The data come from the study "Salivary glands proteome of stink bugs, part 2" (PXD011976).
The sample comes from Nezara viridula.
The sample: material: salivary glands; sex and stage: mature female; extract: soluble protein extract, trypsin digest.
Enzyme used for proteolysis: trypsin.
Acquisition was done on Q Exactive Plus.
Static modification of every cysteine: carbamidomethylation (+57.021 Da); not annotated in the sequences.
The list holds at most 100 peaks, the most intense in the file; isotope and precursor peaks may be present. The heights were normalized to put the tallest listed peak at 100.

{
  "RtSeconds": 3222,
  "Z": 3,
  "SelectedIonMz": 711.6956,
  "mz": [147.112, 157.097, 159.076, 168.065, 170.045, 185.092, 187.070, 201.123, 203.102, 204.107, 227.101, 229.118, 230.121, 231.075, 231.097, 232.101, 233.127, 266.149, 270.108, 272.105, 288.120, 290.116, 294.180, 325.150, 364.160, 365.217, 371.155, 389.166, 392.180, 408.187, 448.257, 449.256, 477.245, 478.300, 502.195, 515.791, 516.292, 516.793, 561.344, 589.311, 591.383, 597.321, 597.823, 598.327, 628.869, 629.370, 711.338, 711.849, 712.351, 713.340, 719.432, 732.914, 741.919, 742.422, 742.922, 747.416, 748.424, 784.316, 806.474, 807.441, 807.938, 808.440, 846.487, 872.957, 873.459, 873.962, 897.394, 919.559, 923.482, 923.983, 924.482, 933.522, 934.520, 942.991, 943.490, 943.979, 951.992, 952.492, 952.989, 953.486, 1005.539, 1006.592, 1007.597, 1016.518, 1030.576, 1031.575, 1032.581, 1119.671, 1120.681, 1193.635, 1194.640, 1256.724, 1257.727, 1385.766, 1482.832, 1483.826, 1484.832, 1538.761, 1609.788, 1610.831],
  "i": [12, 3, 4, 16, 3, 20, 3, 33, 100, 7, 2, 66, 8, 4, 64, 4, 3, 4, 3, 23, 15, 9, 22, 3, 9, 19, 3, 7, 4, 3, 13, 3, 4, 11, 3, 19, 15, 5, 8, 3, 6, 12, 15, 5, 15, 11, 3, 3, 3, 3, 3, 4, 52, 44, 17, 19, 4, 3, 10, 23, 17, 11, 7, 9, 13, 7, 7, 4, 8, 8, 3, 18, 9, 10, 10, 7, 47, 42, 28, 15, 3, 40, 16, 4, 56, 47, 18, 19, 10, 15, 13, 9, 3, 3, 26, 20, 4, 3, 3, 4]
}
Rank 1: TEGTMMPEHLSLSQLLAFK (0.99)
Mods: none | Backbone bonds with an ion: 17 of 18 | Protein: Cell division cycle and apoptosis regulator protein 1 (NEZAVI_LOCUS13907, A0A9P0HPG6) | Protein positions: 910-928 | Protein's organism: Nezara viridula
Annotated peaks:
a2	203.102
b2	231.097
y13++	741.919
y17++	951.992
y13++ isotope	742.422
y17++ isotope	952.492
y9	1006.592
internal-LS	201.123
y17++ 2nd isotope	952.989
y13	1482.832
y14++	807.441
internal-GTM-H2O	272.105
y2	294.180
y13 isotope	1483.826
y10	1119.671
y3	365.217
y13++ 2nd isotope	742.922
y14++ isotope	807.938
y9 isotope	1007.597
y11++	628.869
b3	288.120
y17++ 3rd isotope	953.486
y15++ isotope	873.459
y1	147.112
y14++ 2nd isotope	808.440
y11++ isotope	629.370
y4	478.300
y17-H2O++	942.991
y7	806.474
y10 isotope	1120.681
y17-H2O++ isotope	943.490
internal-GTM	290.116
internal-PEH	364.160
y11	1256.724
y15++	872.957
y16++ isotope	923.983
y16++	923.482
y15++ 2nd isotope	873.962
a2 isotope	204.107
b4	389.166
y5	591.383
internal-PEHL	477.245
y18++	1016.518
y8	919.559
internal-GT	159.076
y13-H2O++	732.914
y13 2nd isotope	1484.832
b2 isotope	232.101
b4-H2O	371.155
internal-EG	187.070
b5-H2O	502.195
b3-H2O	270.108
y11 isotope	1257.727
y12	1385.766
y16++ 2nd isotope	924.482
internal-PE	227.101